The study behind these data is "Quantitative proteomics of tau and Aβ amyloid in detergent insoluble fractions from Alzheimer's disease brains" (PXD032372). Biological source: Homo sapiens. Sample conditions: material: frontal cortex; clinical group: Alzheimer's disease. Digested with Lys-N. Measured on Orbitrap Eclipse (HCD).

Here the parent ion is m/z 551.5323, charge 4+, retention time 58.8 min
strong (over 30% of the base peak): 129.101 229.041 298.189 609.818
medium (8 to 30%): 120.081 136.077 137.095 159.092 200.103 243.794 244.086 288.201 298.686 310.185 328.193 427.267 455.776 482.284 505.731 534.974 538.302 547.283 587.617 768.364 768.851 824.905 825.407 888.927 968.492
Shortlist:
* KAQVQLDSDHLEEDIH(+57.02)RL: 0.75
* other: 0.25
Observed mass: 2202.100 Da
Annotation: 200.103 -> int(AQ), 288.201 -> y2, 298.189 -> y4^2, 310.185 -> b3-H2O, 328.193 -> b3, 427.267 -> b4, 482.284 -> y3, 538.302 -> b5-NH3, 547.283 -> precursor-NH3^4, 609.818 -> y9^2, 768.364 -> y12^2, 824.905 -> y13^2, 825.407 -> y13^2 isotope, 888.927 -> y14^2, 968.492 -> y7